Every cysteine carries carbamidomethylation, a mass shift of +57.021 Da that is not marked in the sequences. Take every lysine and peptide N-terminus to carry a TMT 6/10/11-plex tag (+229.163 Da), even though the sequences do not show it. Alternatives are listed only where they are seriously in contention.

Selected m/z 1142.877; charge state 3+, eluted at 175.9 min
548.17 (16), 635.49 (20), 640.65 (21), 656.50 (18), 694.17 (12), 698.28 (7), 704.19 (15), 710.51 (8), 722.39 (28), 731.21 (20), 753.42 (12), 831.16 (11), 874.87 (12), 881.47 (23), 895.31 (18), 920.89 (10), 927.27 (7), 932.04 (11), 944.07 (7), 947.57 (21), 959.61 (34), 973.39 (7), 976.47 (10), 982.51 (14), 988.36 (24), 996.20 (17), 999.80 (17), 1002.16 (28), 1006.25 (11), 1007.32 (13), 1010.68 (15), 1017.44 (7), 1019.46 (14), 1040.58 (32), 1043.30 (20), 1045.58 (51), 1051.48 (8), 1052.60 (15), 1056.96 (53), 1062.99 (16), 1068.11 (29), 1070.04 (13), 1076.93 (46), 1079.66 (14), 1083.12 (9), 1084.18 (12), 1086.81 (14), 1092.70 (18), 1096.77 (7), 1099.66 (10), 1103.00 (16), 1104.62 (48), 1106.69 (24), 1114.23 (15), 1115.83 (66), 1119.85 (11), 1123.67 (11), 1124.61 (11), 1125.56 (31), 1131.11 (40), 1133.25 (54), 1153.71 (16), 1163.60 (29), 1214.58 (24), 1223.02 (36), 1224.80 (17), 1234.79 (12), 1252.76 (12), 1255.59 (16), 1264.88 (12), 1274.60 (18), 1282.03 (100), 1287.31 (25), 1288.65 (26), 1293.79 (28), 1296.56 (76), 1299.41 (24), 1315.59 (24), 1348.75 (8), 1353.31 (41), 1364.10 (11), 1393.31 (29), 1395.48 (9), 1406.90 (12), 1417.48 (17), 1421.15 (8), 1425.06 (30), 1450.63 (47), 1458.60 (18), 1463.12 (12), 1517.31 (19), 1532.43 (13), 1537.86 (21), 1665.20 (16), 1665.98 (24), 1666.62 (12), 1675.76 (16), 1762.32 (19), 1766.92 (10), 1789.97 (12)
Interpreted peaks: b9+ or b20++ 1296.56 | b21++ 1353.31 | b19++ 1223.02 | y5+ 722.39 | y16++ 1002.16 | y14++ 881.47 | b11+ 1537.86 | y4+ 635.49 | b25-H2O++ 1517.31 | y3+ 548.17 | b7+ 1052.60 | y7+ 982.51 | b17++ 1084.18 | b4+ 694.17 | y20++ 1252.76 | y13++ 831.16 | b13+ 1766.92 | b15++ 976.47
Proposed peptides:
1. TEFSTQEDEQLQTQGNTDYFLSSGDK (confidence 99%)
Modifications: only the fixed ones | Matched intensity: 19% | Bond coverage: 13 of 25 | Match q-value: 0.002 | Source protein: Phytanoyl-CoA dioxygenase domain-containing protein 1 (Phyhd1, Q5BJP9) | Position in protein: 51-76 | Measured neutral mass: 3425.609 Da | Residues the ladder does not order: T1-S4, T5-Q6, D8-Q10, Q14-G15, N16-T17, D18-Y19, F20-L21, G24-K26

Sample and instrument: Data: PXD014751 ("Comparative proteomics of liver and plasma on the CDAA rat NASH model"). The sample was prepared from Rattus norvegicus. Recorded for this sample: strain: Han Wistar (RjHan:WI); time: 12 weeks on diet; diet: CDAA and CSAA animals mixed in one TMT plex. Peptides were produced with trypsin as the protease. Mass spectrometer Orbitrap Fusion Lumos, fragmentation CID. Low-resolution MS/MS; allow 0.5 m/z on fragment masses.